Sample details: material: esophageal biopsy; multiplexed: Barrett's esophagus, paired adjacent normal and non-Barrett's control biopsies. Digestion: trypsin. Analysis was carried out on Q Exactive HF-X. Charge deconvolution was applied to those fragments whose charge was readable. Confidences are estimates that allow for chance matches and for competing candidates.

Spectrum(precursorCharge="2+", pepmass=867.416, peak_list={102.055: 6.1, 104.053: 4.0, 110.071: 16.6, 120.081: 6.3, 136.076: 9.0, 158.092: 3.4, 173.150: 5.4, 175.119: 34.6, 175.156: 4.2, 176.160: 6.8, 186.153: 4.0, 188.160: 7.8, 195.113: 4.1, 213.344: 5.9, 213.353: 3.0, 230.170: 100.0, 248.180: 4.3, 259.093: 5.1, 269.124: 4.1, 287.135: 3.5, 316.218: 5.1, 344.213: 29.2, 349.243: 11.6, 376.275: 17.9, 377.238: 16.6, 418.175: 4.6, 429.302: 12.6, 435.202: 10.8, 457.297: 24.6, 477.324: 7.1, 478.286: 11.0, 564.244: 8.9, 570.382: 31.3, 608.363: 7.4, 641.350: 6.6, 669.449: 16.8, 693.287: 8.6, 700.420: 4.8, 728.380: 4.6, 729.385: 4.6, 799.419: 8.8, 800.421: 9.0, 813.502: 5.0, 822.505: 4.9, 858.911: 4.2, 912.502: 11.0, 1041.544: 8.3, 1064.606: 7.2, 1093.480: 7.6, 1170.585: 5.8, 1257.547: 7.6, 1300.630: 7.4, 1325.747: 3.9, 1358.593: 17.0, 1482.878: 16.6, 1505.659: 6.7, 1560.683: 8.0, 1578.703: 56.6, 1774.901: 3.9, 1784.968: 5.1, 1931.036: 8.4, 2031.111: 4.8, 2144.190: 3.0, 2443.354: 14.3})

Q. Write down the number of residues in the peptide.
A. Residues: 12.

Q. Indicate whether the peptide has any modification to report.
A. Yes. Modification list: a TMT 6/10/11-plex tag on the N-terminus.

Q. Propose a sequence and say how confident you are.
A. [TMT6plex]-FTYSALEEEMER, very strong

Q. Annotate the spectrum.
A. 102.055 (imm E); 104.053 (imm M); 120.081 (imm F); 136.076 (imm Y); 158.092 (y1-NH3); 175.119 (y1); 230.170 (tag ion); 287.135 (y2-NH3); 349.243 (a1); 377.238 (b1); 418.175 (y3-NH3); 435.202 (y3); 478.286 (b2); 564.244 (y4); 641.350 (b3); 693.287 (y5); 728.380 (b4); 799.419 (b5); 800.421 (b5 isotope); 912.502 (b6); 1041.544 (b7); 1093.480 (y9); 1170.585 (b8)

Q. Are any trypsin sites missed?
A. No, none.

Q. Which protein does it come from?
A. Heme oxygenase 2 (HMOX2, P30519), residues 76 to 87.

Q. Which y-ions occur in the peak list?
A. y1, y3, y4, y5 and y9.

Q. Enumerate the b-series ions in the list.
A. b1, b2, b3, b4, b5, b6, b7 and b8.